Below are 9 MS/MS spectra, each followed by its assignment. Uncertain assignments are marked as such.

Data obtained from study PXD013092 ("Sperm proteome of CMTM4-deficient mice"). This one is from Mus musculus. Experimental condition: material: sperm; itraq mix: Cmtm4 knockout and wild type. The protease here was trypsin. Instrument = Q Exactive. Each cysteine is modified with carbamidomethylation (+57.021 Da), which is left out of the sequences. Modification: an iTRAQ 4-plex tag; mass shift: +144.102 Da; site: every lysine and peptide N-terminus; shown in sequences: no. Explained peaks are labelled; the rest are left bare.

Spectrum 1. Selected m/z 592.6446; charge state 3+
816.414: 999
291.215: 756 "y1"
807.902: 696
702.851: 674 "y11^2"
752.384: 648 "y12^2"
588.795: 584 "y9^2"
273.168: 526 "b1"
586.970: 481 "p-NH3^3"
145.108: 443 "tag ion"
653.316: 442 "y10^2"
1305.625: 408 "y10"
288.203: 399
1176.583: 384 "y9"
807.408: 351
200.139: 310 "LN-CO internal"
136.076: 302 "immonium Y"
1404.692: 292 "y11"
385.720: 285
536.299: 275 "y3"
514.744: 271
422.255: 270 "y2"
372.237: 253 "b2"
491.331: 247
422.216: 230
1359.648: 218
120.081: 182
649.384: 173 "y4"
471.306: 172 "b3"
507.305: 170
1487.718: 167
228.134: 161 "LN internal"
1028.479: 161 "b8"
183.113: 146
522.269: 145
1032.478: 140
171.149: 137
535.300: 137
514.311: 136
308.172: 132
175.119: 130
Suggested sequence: QVVEGGYEVLNMK + a sodium ion in place of a proton (+21.982 Da) (site open)
Posterior probability: 90%
Competing matches: -
Species: Mus musculus

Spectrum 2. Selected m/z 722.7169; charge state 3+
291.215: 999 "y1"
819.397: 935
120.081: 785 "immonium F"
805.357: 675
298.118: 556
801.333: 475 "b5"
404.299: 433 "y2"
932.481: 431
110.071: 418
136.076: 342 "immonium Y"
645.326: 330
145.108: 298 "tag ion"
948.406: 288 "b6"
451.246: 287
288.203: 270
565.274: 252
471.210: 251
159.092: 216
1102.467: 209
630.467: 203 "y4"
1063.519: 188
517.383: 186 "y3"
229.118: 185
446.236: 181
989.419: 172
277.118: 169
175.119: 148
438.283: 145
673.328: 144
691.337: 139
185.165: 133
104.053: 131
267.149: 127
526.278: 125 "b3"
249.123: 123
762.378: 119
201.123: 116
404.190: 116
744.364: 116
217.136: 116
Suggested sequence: FAYCDFIQSCVLLLK selected as M+1
Posterior probability: 98%
Competing matches: -
Backbone bonds with an ion: 7 of 14 | Species: Mus musculus

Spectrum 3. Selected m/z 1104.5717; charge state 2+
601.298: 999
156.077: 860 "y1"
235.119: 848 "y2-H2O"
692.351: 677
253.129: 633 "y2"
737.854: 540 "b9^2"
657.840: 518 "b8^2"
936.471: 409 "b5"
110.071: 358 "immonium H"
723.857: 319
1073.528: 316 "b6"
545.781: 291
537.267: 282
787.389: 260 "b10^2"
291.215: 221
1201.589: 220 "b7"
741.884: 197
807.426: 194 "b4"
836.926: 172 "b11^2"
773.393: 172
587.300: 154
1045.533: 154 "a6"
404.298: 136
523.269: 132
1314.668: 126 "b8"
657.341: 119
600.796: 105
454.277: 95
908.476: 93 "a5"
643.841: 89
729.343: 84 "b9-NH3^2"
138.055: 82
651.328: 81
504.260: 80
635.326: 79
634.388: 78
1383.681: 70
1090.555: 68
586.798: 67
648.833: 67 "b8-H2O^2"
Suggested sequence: KTCEEHQLCVVAVLPH
Posterior probability: 99%
Competing matches: -
Backbone bonds with an ion: 10 of 15 | Species: Mus musculus

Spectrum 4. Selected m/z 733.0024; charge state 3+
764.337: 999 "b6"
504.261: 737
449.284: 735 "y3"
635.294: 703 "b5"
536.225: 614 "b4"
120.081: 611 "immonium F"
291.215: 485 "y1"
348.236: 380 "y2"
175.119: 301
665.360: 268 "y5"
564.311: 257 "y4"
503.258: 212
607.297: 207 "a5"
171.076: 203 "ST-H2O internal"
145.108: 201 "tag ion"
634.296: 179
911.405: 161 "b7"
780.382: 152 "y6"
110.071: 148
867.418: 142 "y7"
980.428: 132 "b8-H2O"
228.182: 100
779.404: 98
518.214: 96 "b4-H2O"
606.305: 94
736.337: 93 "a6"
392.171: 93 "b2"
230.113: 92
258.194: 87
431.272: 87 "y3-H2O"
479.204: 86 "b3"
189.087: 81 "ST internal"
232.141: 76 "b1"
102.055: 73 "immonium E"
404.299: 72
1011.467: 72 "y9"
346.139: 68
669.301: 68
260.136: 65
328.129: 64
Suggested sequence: SCSGVEFSTSGSSN[Deamidated]TDTGK
Posterior probability: 80%
Competing matches: SCSGVEFSTSGSSNTDTGK selected as M+1 (confidence 5%)
The 1 Da shift has two readings: isotope or deamidation.
Species: Mus musculus

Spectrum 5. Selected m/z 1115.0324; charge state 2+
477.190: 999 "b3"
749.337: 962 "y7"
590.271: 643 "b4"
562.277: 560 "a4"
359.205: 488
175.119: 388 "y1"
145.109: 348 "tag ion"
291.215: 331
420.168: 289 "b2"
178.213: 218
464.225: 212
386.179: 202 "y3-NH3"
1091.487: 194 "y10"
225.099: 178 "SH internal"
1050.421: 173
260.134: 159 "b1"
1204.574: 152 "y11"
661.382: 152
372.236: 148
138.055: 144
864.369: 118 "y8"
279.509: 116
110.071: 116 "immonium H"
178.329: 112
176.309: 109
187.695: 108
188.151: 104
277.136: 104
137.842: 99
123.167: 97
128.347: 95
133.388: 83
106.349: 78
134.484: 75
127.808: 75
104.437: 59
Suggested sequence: DCGIPLSHLQVDGGMTNNR selected as M+1
Posterior probability: 99%
Competing matches: -
Backbone bonds with an ion: 9 of 18 | Species: Mus musculus

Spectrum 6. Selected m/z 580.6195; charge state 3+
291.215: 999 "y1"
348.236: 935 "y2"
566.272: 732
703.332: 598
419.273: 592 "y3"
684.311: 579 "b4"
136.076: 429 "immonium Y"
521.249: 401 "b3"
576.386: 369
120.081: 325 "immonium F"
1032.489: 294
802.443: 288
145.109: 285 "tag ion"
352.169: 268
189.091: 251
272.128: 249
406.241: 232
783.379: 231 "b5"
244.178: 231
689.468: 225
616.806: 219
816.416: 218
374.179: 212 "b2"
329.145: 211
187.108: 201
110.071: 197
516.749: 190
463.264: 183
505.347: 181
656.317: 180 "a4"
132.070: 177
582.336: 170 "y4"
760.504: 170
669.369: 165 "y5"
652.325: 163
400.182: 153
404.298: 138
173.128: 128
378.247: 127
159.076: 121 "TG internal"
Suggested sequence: NDFYVTGESYAGK selected as M+1
Posterior probability: 90%
Competing matches: -
Backbone bonds with an ion: 9 of 12 | Species: Mus musculus

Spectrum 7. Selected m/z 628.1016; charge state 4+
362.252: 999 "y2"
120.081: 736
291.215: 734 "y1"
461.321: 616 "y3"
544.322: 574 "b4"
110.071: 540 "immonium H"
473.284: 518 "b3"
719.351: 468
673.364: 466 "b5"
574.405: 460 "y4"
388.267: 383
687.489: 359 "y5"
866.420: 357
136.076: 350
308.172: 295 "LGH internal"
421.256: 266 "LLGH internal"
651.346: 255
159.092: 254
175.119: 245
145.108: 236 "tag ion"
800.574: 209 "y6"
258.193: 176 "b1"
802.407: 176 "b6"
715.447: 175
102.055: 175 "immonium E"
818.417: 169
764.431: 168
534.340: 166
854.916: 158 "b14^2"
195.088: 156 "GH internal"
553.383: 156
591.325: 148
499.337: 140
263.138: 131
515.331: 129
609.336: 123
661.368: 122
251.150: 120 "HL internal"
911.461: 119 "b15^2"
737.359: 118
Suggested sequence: ISQAEEDDQQLLGHLLLVAK selected as M+1
Posterior probability: 99%
Competing matches: -
Backbone bonds with an ion: 11 of 19 | Species: Mus musculus

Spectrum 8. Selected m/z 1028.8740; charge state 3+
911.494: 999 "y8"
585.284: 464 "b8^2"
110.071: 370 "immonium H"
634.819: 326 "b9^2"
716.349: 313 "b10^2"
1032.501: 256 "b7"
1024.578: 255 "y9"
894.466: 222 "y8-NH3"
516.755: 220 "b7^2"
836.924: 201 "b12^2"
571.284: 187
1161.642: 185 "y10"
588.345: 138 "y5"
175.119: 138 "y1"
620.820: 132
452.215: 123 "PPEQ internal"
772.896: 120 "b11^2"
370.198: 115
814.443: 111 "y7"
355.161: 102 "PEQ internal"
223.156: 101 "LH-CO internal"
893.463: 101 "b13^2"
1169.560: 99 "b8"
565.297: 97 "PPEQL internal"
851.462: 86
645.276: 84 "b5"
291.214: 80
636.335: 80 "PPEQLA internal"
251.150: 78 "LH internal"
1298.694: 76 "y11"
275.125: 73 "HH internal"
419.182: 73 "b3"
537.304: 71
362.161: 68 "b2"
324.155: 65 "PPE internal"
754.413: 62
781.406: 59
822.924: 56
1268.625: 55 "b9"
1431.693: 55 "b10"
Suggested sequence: GCGPEKDHVYLQLHHLPPEQLATR selected as M+1
Posterior probability: 99%
Competing matches: -
Backbone bonds with an ion: 16 of 23 | Species: Mus musculus

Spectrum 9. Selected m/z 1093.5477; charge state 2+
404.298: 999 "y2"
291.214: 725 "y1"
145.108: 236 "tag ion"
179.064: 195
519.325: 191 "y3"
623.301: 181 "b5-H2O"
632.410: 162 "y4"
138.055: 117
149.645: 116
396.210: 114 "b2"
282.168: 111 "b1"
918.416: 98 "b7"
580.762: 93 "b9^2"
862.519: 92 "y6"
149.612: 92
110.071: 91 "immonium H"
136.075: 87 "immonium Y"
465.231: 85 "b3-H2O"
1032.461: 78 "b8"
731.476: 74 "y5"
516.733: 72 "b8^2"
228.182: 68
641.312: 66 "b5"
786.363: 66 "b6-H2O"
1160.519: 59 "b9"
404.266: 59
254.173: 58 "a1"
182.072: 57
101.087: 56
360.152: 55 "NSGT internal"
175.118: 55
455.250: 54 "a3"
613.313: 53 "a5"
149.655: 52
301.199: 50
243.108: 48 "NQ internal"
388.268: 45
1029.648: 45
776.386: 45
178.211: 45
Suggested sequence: HNSGTYNNQYMVLDLK selected as M+1
Posterior probability: 99%
Competing matches: -
Backbone bonds with an ion: 12 of 15 | Species: Mus musculus